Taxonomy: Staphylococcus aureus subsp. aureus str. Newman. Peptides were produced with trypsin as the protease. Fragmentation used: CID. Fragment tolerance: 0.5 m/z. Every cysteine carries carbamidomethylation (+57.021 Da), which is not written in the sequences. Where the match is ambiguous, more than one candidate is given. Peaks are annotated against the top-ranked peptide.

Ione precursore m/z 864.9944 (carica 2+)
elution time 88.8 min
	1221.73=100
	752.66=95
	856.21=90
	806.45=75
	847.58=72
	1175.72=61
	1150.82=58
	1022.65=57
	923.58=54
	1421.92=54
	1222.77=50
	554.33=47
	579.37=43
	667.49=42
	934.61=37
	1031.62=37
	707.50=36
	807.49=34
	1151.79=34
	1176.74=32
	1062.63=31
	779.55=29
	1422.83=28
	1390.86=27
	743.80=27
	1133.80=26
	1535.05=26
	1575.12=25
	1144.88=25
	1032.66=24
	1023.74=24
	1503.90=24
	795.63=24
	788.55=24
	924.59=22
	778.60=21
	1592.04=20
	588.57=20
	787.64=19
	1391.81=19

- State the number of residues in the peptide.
  A total of 16 residues.

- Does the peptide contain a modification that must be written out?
  Yes. Mods: a heavy SILAC label on K16.

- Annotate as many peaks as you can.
  554.33 [y5], 667.49 [y6], 795.63 [y7], 923.58 [y8], 1022.65 [y9], 1150.82 [y10], 1221.73 [y11], 1421.92 [y13], 1535.05 [y14], 1592.04 [y15], 579.37 [b6], 707.50 [b7], 806.45 [b8], 934.61 [b9], 1062.63 [b10], 1175.72 [b11], 588.57 [b11 2+], 1390.86 [b13], 1503.90 [b14], 752.66 [b14 2+], 787.64 [y15-H2O 2+], 788.55 [b8-H2O], 778.60 [y7-NH3 or a8], 856.21 [precursor-H2O 2+], 807.49 [b8 13C], 924.59 [y8 13C], 1023.74 [y9 13C], 1151.79 [y10 13C], 1176.74 [b11 13C], 1222.77 [y11 13C], 1391.81 [b13 13C], 1422.83 [y13 13C]

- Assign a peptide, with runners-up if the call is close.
  HGLSLAQVQQITNLAK[+8.0142]
Confidence in the match: 0.99

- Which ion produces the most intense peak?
  m/z 1221.73: y11, the last 11 residues (AQVQQITNLAK), charge 1+.

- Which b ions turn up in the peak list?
  b6, b7, b8, b9, b10, b11, b13 and b14.

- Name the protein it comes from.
  Haloacid dehalogenase-like hydrolase (NWMN_2054, A0A0H3K9Q4), residues 82 to 97.